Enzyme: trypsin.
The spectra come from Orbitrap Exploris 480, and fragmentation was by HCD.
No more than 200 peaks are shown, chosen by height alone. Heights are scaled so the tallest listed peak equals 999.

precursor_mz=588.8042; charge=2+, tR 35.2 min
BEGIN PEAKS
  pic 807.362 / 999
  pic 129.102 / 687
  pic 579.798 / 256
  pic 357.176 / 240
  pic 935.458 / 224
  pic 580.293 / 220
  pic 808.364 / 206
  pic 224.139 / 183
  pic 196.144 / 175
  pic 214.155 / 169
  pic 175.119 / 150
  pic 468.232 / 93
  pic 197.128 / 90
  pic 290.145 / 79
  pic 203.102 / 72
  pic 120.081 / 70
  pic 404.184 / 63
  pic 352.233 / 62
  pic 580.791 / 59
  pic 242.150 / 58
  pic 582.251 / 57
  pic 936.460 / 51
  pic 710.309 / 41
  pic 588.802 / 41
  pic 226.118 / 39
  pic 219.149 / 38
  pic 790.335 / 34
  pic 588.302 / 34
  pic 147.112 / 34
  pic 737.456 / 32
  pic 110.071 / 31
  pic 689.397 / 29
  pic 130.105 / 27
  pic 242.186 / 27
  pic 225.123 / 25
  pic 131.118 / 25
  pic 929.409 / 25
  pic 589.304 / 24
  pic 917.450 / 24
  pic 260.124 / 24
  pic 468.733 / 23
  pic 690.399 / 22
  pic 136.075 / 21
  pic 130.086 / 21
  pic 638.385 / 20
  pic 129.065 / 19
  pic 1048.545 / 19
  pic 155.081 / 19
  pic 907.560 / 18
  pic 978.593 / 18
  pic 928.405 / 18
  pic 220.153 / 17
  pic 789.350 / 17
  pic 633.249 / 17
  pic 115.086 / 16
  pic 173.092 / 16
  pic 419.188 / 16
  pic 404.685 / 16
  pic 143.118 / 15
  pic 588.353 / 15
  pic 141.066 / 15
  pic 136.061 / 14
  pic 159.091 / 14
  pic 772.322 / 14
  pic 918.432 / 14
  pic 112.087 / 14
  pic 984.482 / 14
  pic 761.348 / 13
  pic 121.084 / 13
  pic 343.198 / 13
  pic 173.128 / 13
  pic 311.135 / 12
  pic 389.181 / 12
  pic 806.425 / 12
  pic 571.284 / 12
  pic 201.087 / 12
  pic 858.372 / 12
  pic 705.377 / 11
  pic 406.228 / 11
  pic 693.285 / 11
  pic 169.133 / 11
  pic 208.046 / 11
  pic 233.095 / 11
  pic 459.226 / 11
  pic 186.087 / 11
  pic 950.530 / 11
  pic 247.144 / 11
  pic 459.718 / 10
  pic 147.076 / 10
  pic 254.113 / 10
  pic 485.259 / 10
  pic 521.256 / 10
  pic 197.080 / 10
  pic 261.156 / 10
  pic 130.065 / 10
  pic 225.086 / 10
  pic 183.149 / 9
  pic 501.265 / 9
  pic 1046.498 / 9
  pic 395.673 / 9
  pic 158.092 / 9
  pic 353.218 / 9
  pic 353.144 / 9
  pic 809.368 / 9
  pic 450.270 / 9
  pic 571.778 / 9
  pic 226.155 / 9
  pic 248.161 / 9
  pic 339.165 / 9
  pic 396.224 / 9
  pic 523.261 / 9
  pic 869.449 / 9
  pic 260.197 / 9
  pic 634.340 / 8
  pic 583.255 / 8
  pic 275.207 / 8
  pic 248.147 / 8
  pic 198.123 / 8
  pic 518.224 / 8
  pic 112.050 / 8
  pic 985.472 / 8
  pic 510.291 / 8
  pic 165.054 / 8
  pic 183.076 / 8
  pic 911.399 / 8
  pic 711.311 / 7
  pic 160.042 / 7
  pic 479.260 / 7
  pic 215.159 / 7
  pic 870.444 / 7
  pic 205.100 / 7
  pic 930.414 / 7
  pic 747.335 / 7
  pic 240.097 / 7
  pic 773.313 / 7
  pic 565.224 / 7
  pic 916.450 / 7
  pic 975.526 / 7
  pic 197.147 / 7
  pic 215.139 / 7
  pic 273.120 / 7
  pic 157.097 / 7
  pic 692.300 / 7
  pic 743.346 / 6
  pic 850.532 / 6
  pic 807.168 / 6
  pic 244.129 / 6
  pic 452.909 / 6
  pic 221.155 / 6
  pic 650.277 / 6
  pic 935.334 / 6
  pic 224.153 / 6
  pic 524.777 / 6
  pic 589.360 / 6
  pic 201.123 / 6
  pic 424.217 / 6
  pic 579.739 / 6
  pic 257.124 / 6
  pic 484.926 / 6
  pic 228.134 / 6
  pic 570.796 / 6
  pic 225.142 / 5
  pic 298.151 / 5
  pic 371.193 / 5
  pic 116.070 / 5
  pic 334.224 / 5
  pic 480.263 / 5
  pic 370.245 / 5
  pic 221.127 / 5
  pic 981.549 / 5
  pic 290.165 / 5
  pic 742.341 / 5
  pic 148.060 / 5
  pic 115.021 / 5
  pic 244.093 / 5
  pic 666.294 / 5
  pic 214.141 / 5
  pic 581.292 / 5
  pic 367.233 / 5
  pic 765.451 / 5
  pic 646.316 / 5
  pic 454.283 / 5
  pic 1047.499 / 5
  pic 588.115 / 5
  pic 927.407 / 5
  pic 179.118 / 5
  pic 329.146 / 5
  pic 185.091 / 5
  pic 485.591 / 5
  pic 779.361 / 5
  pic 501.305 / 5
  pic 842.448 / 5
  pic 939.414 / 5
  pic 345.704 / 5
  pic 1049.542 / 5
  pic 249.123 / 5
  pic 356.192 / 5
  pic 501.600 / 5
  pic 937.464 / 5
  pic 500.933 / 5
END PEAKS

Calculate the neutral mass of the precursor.
1175.594 Da, from (m/z − 1.00728) × 2.

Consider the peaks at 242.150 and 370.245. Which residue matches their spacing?
They sit 128.095 apart, and that matches lysine (K) (residue mass 128.095).

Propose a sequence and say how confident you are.
QLKPQYEDR
How sure: 0.99

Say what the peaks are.
175.12,y1
290.15,y2
419.19,y3
582.25,y4
710.31,y5
807.36,y6
404.18,y6++
935.46,y7
468.23,y7++
1048.55,y8
524.78,y8++
242.15,b2
370.25,b3
158.09,y1-NH3
273.12,y2-NH3
565.22,y4-NH3
692.30,y5-H2O
693.29,y5-NH3
789.35,y6-H2O
790.34,y6-NH3
395.67,y6-NH3++
917.45,y7-H2O
918.43,y7-NH3
459.23,y7-H2O++
459.72,y7-NH3++
224.14,b2-H2O
225.12,b2-NH3
352.23,b3-H2O
353.22,b3-NH3
450.27,b4-NH3
869.45,b7-H2O
984.48,b8-H2O
214.16,a2
579.80,precursor-H2O++
588.80,precursor++
198.12,PQ-CO internal
226.12,PQ internal
226.16,KP internal
242.19,LK internal
389.18,PQY internal
518.22,PQYE internal
633.25,PQYED internal
112.09,imm(R-NH3)
136.08,imm(Y)
215.16,a2 isotope
404.69,y6++ isotope
468.73,y7++ isotope
583.26,y4 isotope
589.30,precursor++ isotope
711.31,y5 isotope
808.36,y6 isotope
809.37,y6 2nd isotope
936.46,y7 isotope
937.46,y7 2nd isotope
1049.54,y8 isotope

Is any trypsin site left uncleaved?
No missed cleavages.

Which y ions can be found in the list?
y1, y2, y3, y4, y5, y6, y7 and y8.

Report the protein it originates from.
Oleosin (HID58_049237, A0ABQ8B4E3, Brassica napus), residues 18 to 26 (shared; other genes: 1).